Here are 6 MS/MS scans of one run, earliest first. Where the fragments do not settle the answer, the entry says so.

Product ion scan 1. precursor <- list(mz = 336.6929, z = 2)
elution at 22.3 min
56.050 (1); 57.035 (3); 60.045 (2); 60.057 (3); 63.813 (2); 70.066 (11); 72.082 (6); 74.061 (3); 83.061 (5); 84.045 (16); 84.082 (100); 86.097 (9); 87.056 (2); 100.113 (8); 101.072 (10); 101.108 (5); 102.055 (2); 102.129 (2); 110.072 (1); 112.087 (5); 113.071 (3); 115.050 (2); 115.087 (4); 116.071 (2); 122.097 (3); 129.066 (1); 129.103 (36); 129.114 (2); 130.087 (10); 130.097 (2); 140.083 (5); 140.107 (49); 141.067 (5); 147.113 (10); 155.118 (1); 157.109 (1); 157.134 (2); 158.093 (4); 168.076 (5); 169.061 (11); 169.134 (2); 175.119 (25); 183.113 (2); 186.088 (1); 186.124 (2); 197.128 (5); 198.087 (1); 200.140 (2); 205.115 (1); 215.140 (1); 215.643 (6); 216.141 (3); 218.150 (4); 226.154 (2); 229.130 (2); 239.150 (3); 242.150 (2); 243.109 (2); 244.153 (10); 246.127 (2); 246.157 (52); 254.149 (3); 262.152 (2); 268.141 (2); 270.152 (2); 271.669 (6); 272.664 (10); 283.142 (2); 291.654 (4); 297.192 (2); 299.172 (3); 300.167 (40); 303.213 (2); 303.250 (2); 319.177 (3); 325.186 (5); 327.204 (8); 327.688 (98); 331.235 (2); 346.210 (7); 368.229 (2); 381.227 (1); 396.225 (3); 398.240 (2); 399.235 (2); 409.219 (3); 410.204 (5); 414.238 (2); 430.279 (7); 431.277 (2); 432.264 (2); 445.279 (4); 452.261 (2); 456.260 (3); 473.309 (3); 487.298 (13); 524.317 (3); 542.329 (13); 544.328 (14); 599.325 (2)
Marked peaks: [(175.12, "y(1)"), (246.16, "y(2)"), (430.28, "y(4)"), (215.64, "y(4) 2+"), (487.30, "y(5)"), (244.15, "y(5) 2+"), (544.33, "y(6)"), (272.66, "y(6) 2+"), (186.09, "b(2)"), (243.11, "b(3)"), (157.11, "y(1)-H2O"), (229.13, "y(2)-NH3"), (300.17, "y(3)-NH3"), (168.08, "b(2)-H2O"), (169.06, "b(2)-NH3"), (409.22, "b(5)-H2O"), (410.20, "b(5)-NH3"), (101.07, "a(1)"), (158.09, "a(2)"), (327.69, "precursor-H2O 2+"), (87.06, "internal GG-CO"), (115.05, "internal GG"), (242.15, "internal GIA"), (299.17, "internal GGIA"), (84.05, "imm. Q-NH3"), (86.10, "imm. L/I"), (112.09, "imm. R-NH3"), (129.11, "imm. R")]
What it could be:
  QGGIAAR, probability 80%

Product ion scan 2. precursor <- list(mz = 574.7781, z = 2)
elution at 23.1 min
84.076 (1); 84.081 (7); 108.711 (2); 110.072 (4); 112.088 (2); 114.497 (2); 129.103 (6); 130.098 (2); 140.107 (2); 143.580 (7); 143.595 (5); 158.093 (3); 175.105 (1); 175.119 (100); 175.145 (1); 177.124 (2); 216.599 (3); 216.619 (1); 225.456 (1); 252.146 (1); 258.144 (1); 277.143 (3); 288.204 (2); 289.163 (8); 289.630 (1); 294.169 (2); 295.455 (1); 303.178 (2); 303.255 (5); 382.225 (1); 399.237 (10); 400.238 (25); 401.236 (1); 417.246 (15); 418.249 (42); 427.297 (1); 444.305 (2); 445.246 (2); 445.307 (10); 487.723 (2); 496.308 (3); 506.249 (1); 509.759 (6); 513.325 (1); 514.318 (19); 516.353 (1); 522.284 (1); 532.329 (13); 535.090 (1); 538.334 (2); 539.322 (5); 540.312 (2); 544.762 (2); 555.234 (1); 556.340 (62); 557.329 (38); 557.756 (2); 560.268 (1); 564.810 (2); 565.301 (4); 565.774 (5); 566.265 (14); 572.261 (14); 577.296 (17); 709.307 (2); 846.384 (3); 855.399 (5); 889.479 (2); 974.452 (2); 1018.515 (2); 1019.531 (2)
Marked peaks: [(175.12, "y(1)"), (303.18, "y(2)"), (577.30, "y(4)"), (855.40, "y(6)"), (506.25, "y(7) 2+"), (294.17, "b(2)"), (572.26, "b(4)"), (709.31, "b(5)"), (846.38, "b(6)"), (974.45, "b(7)"), (487.72, "b(7) 2+"), (158.09, "y(1)-NH3"), (560.27, "y(4)-NH3"), (277.14, "b(2)-NH3"), (555.23, "b(4)-NH3"), (565.77, "precursor-H2O 2+"), (566.27, "precursor-NH3 2+"), (110.07, "imm. H"), (112.09, "imm. R-NH3")]
What it could be:
  HRYDHHQR, probability 98%
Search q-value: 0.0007
Residues whose order the peaks leave open: Y3-D4

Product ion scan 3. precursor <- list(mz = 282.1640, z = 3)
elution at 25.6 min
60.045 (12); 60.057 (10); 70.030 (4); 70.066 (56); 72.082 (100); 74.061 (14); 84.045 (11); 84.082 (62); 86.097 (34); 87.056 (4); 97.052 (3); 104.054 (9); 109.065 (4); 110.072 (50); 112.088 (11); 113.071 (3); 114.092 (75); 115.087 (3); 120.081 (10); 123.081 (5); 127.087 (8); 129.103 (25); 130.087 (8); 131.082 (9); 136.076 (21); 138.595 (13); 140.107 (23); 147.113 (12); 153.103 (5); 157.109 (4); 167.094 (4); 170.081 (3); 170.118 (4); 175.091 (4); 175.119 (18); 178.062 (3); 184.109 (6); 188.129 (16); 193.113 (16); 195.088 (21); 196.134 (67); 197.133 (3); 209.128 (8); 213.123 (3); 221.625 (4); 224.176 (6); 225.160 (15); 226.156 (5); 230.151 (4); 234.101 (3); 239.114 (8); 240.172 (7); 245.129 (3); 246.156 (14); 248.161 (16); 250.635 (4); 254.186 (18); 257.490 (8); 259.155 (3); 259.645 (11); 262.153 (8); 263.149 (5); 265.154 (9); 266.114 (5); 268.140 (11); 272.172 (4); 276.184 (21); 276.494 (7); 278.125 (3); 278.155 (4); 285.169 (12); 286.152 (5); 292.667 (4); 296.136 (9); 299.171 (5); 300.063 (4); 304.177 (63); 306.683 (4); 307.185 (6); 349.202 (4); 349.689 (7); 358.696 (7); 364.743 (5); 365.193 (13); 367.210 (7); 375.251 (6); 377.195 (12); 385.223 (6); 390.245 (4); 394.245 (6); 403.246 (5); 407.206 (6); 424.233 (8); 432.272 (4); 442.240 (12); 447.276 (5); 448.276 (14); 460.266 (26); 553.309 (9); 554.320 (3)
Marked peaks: [(147.11, "y(1)"), (74.06, "y(1) 2+"), (248.16, "y(2)"), (385.22, "y(3)"), (193.11, "y(3) 2+"), (442.24, "y(4)"), (221.63, "y(4) 2+"), (304.18, "b(2)"), (403.25, "b(3)"), (460.27, "b(4)"), (299.17, "b(5) 2+"), (349.69, "b(6) 2+"), (129.10, "y(1)-H2O"), (130.09, "y(1)-NH3"), (230.15, "y(2)-H2O"), (367.21, "y(3)-H2O"), (184.11, "y(3)-H2O 2+"), (424.23, "y(4)-H2O"), (262.15, "y(5)-H2O 2+"), (276.18, "a(2)"), (375.25, "a(3)"), (432.27, "a(4)"), (276.49, "precursor-NH3 3+"), (278.13, "internal GHT-H2O"), (296.14, "internal GHT"), (72.08, "imm. V"), (84.08, "imm. K-NH3"), (110.07, "imm. H"), (112.09, "imm. R-NH3"), (120.08, "imm. F")]
What it could be:
  RFVGHTK, probability 98%
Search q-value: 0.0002
Residues whose order the peaks leave open: R1-F2

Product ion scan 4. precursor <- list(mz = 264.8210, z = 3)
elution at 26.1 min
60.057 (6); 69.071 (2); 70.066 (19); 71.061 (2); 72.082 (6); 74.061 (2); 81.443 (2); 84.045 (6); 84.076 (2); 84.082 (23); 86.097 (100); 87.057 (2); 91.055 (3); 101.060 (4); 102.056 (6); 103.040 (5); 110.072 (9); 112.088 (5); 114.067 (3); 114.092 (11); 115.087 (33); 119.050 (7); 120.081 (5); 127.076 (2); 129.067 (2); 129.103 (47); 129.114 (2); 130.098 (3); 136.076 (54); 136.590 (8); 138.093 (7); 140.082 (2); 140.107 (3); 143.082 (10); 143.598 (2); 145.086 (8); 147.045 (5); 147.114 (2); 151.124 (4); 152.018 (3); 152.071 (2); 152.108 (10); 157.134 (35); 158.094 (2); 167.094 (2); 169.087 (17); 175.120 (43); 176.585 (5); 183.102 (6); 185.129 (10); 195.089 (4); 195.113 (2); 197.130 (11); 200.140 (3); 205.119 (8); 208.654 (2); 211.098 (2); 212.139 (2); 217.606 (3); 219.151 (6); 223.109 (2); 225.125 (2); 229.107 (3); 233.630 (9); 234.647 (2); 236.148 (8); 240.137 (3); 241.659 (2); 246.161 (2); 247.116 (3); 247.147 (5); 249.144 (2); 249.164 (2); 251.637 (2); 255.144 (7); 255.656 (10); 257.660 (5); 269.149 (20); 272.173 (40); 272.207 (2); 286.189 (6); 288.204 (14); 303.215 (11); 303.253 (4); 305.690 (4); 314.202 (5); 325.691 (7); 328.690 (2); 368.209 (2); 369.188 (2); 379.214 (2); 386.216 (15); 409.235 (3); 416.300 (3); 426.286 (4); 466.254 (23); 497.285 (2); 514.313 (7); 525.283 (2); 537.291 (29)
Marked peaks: [(175.12, "y(1)"), (272.17, "y(2)"), (136.59, "y(2) 2+"), (409.24, "y(3)"), (205.12, "y(3) 2+"), (466.25, "y(4)"), (233.63, "y(4) 2+"), (537.29, "y(5)"), (269.15, "y(5) 2+"), (325.69, "y(6) 2+"), (143.08, "b(2)"), (158.09, "y(1)-NH3"), (255.14, "y(2)-NH3"), (115.09, "a(2)"), (129.07, "internal AG"), (157.13, "internal AL-CO"), (167.09, "internal GH-CO"), (185.13, "internal AL"), (195.09, "internal GH"), (70.07, "imm. P"), (86.10, "imm. L/I"), (110.07, "imm. H"), (112.09, "imm. R-NH3"), (129.11, "imm. R")]
What it could be:
  AALAGHPR, probability 98%
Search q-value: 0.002
Residues whose order the peaks leave open: none

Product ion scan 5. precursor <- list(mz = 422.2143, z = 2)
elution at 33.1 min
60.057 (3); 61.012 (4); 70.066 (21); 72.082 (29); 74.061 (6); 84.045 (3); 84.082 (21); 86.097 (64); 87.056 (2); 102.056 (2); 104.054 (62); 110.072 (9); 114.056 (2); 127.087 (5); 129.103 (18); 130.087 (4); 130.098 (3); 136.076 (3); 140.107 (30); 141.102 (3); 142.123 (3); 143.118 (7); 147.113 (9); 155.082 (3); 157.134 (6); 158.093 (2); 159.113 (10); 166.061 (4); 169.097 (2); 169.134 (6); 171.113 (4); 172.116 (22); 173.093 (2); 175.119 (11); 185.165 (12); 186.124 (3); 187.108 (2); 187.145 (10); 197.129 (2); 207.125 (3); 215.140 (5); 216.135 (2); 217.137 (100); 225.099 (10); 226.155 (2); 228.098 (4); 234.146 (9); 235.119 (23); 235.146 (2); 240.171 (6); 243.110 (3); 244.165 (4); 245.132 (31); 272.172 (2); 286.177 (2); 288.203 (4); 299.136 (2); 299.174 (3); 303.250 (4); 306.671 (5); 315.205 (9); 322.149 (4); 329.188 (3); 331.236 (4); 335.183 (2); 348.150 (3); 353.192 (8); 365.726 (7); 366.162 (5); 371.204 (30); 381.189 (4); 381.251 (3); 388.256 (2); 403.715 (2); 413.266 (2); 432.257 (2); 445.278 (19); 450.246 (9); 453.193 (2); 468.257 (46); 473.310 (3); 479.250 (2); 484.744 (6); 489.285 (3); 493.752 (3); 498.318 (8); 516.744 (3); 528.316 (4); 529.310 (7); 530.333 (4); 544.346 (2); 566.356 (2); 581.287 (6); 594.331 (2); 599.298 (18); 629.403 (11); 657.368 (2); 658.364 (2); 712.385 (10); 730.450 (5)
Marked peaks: [(147.11, "y(1)"), (234.15, "y(2)"), (371.20, "y(3)"), (468.26, "y(4)"), (599.30, "y(5)"), (712.39, "y(6)"), (245.13, "b(2)"), (129.10, "y(1)-H2O"), (130.09, "y(1)-NH3"), (216.14, "y(2)-H2O"), (353.19, "y(3)-H2O"), (450.25, "y(4)-H2O"), (581.29, "y(5)-H2O"), (217.14, "a(2)"), (207.13, "internal PH-CO"), (225.10, "internal HS"), (235.12, "internal PH"), (322.15, "internal PHS"), (366.16, "internal MPH"), (453.19, "internal MPHS"), (70.07, "imm. P"), (84.08, "imm. K-NH3"), (86.10, "imm. L/I"), (104.05, "imm. M"), (110.07, "imm. H")]
What it could be:
  MLMPHSK, probability 99%
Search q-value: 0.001
Residues whose order the peaks leave open: none

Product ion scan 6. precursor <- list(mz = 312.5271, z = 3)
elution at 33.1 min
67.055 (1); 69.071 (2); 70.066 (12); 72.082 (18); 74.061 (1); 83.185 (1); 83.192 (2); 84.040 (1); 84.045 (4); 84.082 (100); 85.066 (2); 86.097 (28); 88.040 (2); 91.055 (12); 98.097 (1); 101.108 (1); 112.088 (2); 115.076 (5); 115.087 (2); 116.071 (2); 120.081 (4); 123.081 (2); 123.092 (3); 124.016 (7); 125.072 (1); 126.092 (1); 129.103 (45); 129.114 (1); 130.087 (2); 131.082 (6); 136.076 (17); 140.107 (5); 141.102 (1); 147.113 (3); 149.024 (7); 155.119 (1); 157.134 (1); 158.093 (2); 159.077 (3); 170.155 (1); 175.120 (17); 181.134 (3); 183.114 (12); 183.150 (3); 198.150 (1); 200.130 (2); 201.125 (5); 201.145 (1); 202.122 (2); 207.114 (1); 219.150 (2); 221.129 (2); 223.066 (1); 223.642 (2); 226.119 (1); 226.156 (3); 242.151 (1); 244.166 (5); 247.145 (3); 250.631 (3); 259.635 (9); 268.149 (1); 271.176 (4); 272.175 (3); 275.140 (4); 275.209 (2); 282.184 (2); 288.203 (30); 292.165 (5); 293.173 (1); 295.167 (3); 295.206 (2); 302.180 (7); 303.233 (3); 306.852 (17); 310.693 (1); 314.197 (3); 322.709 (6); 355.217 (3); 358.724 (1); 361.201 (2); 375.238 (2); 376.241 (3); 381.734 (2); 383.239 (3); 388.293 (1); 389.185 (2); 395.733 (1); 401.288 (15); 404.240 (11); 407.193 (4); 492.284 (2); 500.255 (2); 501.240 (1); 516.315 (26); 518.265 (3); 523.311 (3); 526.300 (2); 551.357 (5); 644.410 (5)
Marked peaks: [(175.12, "y(1)"), (288.20, "y(2)"), (401.29, "y(3)"), (201.15, "y(3) 2+"), (516.32, "y(4)"), (644.41, "y(5)"), (322.71, "y(5) 2+"), (404.24, "y(6) 2+"), (292.17, "b(2)"), (268.15, "b(4) 2+"), (158.09, "y(1)-NH3"), (271.18, "y(2)-NH3"), (314.20, "y(5)-NH3 2+"), (275.14, "b(2)-NH3"), (202.12, "b(3)-NH3 2+"), (518.27, "b(4)-NH3"), (259.64, "b(4)-NH3 2+"), (101.11, "a(1)"), (306.85, "precursor-NH3 3+"), (407.19, "internal YKD"), (84.08, "imm. K-NH3"), (86.10, "imm. L/I"), (88.04, "imm. D"), (112.09, "imm. R-NH3"), (129.11, "imm. R"), (136.08, "imm. Y")]
What it could be:
  KYKDIIR, probability 99%
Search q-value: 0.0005
Residues whose order the peaks leave open: none

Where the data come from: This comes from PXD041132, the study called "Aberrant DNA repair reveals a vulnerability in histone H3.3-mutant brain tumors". Organism of origin: Homo sapiens. Experimental condition: strain: U2OS; material: cells (histone gel bands from total extract). Protease for the digest: trypsin. Instrument used: Q Exactive HF. Fragmentation used: HCD.